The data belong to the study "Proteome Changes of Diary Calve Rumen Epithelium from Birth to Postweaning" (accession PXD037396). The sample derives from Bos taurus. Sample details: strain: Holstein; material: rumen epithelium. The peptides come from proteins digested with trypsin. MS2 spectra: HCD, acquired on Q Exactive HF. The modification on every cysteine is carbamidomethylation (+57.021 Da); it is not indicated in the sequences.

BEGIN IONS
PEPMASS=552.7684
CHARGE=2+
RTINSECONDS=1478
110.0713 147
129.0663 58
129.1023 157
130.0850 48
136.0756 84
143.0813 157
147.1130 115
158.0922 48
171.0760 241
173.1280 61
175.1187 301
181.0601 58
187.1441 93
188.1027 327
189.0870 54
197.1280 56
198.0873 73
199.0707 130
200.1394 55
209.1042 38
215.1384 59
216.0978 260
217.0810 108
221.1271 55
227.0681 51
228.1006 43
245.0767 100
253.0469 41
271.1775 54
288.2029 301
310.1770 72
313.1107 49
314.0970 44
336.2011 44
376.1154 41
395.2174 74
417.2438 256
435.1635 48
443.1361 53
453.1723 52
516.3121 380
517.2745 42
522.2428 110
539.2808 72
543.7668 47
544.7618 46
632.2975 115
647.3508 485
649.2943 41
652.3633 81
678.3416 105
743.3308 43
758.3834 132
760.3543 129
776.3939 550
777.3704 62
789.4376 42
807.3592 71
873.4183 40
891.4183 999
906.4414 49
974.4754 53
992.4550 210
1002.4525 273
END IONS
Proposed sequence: EDAHLTQYK
Match probability: 0.90
PTMs: none | Formula: C48H73N13O17 | Monoisotopic mass: 1103.5247 Da | Precursor mass error: -2.3 ppm | Explained intensity: 16% | Bonds covered: 6 of 8 | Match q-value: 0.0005 | Cleavage: one end was not made by the enzyme
Peak labels: y1 147.1130, y2 310.1770, y4 539.2808, y5 652.3633, y6 789.4376, y6++ 395.2174, b2 245.0767, b4 453.1723, y1-H2O 129.1023, y1-NH3 130.0850, b2-H2O 227.0681, b4-H2O 435.1635, b6-H2O 649.2943, a2 217.0810, precursor-H2O++ 543.7668, immonium H 110.0713, immonium Y 136.0756